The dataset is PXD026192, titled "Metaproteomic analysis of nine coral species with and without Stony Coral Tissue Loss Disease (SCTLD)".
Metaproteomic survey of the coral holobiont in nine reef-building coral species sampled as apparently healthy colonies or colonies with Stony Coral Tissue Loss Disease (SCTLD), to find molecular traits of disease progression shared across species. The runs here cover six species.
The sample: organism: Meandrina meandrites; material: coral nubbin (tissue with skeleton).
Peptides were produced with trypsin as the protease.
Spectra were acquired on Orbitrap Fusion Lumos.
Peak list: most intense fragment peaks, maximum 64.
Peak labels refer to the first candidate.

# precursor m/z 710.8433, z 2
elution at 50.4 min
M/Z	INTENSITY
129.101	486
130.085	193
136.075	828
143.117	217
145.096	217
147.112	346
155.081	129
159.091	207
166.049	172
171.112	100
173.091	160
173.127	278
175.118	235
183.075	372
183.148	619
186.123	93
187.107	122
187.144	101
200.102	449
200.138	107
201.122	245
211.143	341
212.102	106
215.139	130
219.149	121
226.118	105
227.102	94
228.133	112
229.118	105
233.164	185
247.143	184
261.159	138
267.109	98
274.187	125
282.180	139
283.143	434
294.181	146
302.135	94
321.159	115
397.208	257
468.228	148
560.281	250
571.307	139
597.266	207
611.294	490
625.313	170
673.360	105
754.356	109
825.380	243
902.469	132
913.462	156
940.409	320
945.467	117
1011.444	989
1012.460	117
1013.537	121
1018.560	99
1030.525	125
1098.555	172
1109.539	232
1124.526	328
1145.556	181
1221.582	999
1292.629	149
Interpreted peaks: 147.112 [y1] | 321.159 [y3] | 468.228 [y4] | 597.266 [y5] | 825.380 [y7] | 940.409 [y8] | 1011.444 [y9] | 1124.526 [y10] | 1221.582 [y11] | 611.294 [y11 2+] | 200.102 [b2] | 129.101 [y1-H2O] | 130.085 [y1-NH3] | 200.138 [y2-H2O] | 201.122 [y2-NH3] | 183.075 [b2-NH3] | 282.180 [internal-PLA] | 397.208 [internal-PLAD]
Ranked matches:
1. AQPLADIDEFCAK - 99%
Elemental formula: C62H97N15O21S
Share of listed intensity explained: 43%
Backbone bonds with an ion: 9 of 12
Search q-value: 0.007
Precursor neutral mass: 1419.672 Da